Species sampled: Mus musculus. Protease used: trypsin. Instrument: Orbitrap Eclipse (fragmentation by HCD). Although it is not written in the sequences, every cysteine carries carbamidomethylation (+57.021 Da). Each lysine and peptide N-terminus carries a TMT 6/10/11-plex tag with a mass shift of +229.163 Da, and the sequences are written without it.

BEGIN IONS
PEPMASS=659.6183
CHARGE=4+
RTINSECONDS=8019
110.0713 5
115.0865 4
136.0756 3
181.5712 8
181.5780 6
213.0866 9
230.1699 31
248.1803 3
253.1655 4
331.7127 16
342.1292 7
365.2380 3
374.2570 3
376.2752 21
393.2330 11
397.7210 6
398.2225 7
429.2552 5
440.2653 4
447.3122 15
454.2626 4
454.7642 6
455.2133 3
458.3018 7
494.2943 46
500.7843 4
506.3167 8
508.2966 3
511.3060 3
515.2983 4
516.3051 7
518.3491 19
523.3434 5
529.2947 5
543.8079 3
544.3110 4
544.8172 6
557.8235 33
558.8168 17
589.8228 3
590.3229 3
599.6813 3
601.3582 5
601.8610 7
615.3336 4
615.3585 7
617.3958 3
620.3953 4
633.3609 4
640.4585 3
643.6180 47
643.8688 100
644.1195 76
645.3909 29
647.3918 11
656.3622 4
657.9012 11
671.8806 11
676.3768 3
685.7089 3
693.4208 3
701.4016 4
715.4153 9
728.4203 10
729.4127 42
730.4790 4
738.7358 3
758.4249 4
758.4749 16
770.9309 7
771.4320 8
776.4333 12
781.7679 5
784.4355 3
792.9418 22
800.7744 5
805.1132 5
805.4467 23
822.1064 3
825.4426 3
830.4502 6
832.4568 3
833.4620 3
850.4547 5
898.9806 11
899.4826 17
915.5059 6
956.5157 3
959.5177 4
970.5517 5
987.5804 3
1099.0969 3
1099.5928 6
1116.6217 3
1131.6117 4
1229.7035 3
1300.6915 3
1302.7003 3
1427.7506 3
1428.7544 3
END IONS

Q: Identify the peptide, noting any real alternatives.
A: YLRIPDEIIDM[+15.9949]VREEAAK
How sure: secure, 99%
Other candidates: n/a

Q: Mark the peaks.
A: 136.0756 Y immonium, 230.1699 intact tag, 331.7127 b3++, 342.1292 internal PDE, 365.2380 a1, 376.2752 y1, 393.2330 b1, 447.3122 y2, 455.2133 internal IPDE, 494.2943 b6++, 506.3167 b2, 516.3051 y7++, 518.3491 y3, 557.8235 y8-CH4SO++, 558.8168 b7++, 589.8228 y8++, 590.3229 y8++ 13C, 615.3585 b8++, 643.6180 parent-CH4SO++++, 643.8688 parent-CH4SO++++ 13C, 644.1195 parent-CH4SO++++ 13C2, 645.3909 b3-NH3, 647.3918 y4, 729.4127 b10++, 758.4249 y5-H2O, 758.4749 b4-NH3, 776.4333 y5, 915.5059 y6-NH3, 970.5517 b6-NH3, 987.5804 b6, 1099.5928 b7-NH3, 1116.6217 b7, 1229.7035 b8

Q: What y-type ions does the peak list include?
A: y1, y2, y3, y4, y5, y7 and y8.